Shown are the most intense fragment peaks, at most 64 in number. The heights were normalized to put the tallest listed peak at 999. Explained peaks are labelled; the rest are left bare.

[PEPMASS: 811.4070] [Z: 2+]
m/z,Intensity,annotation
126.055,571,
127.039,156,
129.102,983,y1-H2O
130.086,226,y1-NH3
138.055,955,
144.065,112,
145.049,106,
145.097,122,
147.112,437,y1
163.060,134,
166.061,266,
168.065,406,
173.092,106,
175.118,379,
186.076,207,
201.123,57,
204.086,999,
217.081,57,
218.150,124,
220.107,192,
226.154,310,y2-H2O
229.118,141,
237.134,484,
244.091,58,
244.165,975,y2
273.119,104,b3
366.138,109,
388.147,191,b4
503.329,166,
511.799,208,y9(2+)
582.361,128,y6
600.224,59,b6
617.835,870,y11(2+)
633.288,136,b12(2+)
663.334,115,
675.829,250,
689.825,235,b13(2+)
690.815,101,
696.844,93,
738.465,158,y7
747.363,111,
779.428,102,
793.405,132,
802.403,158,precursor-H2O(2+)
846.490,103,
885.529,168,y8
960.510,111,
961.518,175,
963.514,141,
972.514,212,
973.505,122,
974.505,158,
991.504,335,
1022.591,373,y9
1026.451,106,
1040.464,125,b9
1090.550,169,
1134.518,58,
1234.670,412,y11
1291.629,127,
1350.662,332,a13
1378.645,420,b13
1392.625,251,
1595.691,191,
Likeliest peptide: SGQDPDHFRPAGLPK
Confidence in the match: 99%
Elemental formula: C71H108N22O22
Calculated monoisotopic mass: 1620.8009 Da
Precursor mass error: -0.9 ppm
Bond coverage: 9 of 14
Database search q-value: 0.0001
Precursor neutral mass: 1620.799 Da
Stretches of unproven order: S1-Q3, P5-D6, P10-G12

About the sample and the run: Digestion of the proteins employed trypsin.